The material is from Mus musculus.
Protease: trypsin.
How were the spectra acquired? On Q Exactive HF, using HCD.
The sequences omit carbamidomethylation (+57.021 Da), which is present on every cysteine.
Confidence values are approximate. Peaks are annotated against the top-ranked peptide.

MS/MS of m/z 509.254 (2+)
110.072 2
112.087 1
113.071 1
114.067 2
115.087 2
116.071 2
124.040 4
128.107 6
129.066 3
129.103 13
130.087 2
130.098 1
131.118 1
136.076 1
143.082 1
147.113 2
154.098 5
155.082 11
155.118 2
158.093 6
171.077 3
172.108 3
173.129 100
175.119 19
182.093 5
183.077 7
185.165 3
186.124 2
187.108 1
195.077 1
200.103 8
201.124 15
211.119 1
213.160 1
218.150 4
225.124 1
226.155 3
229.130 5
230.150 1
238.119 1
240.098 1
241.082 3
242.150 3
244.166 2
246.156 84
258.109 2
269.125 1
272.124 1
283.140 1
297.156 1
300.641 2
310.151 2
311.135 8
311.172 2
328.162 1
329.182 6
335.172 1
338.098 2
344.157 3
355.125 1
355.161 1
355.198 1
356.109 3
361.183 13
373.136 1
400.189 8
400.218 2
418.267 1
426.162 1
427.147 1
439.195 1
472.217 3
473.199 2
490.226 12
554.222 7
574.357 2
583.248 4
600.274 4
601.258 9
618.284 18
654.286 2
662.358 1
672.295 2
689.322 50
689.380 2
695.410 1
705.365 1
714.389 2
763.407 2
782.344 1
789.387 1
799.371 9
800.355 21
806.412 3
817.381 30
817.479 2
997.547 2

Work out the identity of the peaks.
112.087 [imm(R-NH3)]; 158.093 [y1-NH3]; 172.108 [internal QA-CO]; 173.129 [a2]; 175.119 [y1]; 200.103 [internal QA]; 201.124 [b2]; 229.130 [y2-NH3]; 240.098 [internal QE-H2O]; 242.150 [internal LQ]; 246.156 [y2]; 258.109 [internal QE]; 300.641 [y5-H2O^2+]; 311.172 [b3-H2O]; 328.162 [internal QAQ]; 329.182 [b3]; 344.157 [y3-NH3]; 355.125 [internal QED-H2O]; 361.183 [y3]; 373.136 [internal QED]; 400.189 [y7-H2O^2+]; 400.218 [b4]; 472.217 [y4-H2O]; 473.199 [y4-NH3]; 490.226 [y4]; 600.274 [y5-H2O]; 601.258 [y5-NH3]; 618.284 [y5]; 672.295 [y6-NH3]; 689.322 [y6]; 799.371 [y7-H2O]; 800.355 [y7-NH3]; 817.381 [y7]

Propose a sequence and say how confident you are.
SLQAQEDAR 99%

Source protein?
Mitochondria-eating protein (Spata18, Q0P557), residues 174 to 182.